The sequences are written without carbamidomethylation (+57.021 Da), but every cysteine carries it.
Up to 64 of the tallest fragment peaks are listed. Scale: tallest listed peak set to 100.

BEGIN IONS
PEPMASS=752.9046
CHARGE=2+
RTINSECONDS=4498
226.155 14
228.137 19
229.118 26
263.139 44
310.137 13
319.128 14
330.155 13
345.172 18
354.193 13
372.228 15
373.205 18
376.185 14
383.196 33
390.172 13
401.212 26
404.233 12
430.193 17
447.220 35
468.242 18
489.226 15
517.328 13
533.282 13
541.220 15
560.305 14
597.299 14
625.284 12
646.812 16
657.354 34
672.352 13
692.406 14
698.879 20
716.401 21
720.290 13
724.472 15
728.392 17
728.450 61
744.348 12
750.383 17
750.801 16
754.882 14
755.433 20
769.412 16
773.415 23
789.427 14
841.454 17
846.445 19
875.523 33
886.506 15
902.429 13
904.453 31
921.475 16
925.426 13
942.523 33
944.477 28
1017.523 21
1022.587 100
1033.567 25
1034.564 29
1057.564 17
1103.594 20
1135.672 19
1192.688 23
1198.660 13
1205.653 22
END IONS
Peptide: DLATAFLNVLGNEK
Confidence: 0.99
Modifications: none; Formula: C67H109N17O22; Precursor error: +0.9 ppm; Intensity explained: 18%; Cleavages seen: 7 of 13
Marked peaks:
229.118  b(2)
383.196  b(4)-H2O
430.193  y(4)-NH3
447.220  y(4)
560.305  y(5)
773.415  y(7)
886.506  y(8)
1033.567  y(9)
1034.564  y(9) 13C
1205.653  y(11)

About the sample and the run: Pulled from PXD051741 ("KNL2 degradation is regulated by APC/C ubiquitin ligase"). The sample was sourced from Arabidopsis thaliana. Sample details: extract: IgG bead affinity purification, in-gel tryptic digest. Digest: trypsin. Note that the instrument was maXis.